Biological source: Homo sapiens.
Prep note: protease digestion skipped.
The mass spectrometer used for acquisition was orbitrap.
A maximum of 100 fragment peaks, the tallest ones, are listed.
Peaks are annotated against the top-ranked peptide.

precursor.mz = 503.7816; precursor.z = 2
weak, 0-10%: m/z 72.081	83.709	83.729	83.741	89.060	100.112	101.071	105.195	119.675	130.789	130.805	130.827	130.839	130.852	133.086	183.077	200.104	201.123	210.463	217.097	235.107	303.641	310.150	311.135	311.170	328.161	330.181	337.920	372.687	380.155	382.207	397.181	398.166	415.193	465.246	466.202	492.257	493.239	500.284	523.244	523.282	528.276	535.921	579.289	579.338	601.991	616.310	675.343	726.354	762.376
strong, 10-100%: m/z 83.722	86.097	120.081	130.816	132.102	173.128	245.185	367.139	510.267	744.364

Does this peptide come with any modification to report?
No modification to report.

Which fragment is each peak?
86.097 imm. L/I, 101.071 a1, 120.081 imm. F, 132.102 y1, 173.128 SI-CO internal, 183.077 b2-NH3, 200.104 b2, 201.123 SI internal, 217.097 FS-H2O internal, 235.107 FS internal, 245.185 y2, 310.150 b3-H2O, 311.135 b3-NH3, 328.161 b3, 397.181 b4-H2O, 398.166 b4-NH3, 415.193 b4, 500.284 a5, 510.267 b5-H2O, 528.276 b5, 675.343 b6, 744.364 b7-H2O, 762.376 b7

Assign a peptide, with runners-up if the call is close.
{"QAQSIFSLL": 0.99}